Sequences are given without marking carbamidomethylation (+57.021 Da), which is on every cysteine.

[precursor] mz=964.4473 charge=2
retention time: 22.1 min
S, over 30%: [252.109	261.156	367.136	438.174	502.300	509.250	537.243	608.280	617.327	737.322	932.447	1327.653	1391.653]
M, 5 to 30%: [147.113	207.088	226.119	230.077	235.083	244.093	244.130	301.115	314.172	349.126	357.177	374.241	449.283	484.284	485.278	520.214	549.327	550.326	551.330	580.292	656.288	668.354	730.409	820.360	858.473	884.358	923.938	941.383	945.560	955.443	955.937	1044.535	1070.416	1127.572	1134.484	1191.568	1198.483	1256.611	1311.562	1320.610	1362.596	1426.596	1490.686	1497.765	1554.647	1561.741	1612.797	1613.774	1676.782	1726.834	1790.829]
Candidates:
  HNDAVAEM[Oxidation]GEQIDQLNK 0.99
Chemical formula: C78H126N24O31S; Backbone bonds with an ion: 16 of 16; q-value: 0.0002; Measured neutral mass: 1926.880 Da
Annotated peaks: 147.113 (y1) | 230.077 (int. ND) | 235.083 (b2-NH3) | 244.093 (int. DQ) | 244.130 (y2-NH3) | 252.109 (b2) | 261.156 (y2) | 301.115 (int. NDA) | 349.126 (b3-H2O) | 357.177 (int. QID) | 367.136 (b3) | 374.241 (y3) | 438.174 (b4) | 485.278 (y4-NH3) | 502.300 (y4) | 509.250 (a5) | 520.214 (b5-NH3) | 537.243 (b5) | 608.280 (b6) | 617.327 (y5) | 656.288 (b12^2) | 730.409 (y6) | 737.322 (b7) | 820.360 (b8-CH4SO) | 858.473 (y7) | 884.358 (b8) | 932.447 (precursor-CH4SO^2) | 941.383 (b9) | 955.443 (precursor-H2O^2) | 955.937 (precursor-NH3^2) | 1044.535 (y9) | 1070.416 (b10) | 1127.572 (y10-CH4SO) | 1134.484 (b11-CH4SO) | 1191.568 (y10) | 1198.483 (b11) | 1256.611 (y11-CH4SO) | 1311.562 (b12) | 1320.610 (y11) | 1327.653 (y12-CH4SO) | 1362.596 (b13-CH4SO) | 1391.653 (y12) | 1426.596 (b13) | 1497.765 (y14-CH4SO) | 1554.647 (b14) | 1561.741 (y14) | 1676.782 (y15) | 1726.834 (y16-CH4SO) | 1790.829 (y16)

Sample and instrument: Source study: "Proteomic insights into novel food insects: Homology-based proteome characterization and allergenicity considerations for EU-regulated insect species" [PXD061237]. Six edible insect species were profiled by nanoflow LC-MS/MS to build homology-based protein databases and detect allergens. The design compares species rather than treatments. Recorded for this sample: material: dried whole insect powder. Proteins were cut into peptides with trypsin. The mass spectrometer was Q Exactive HF.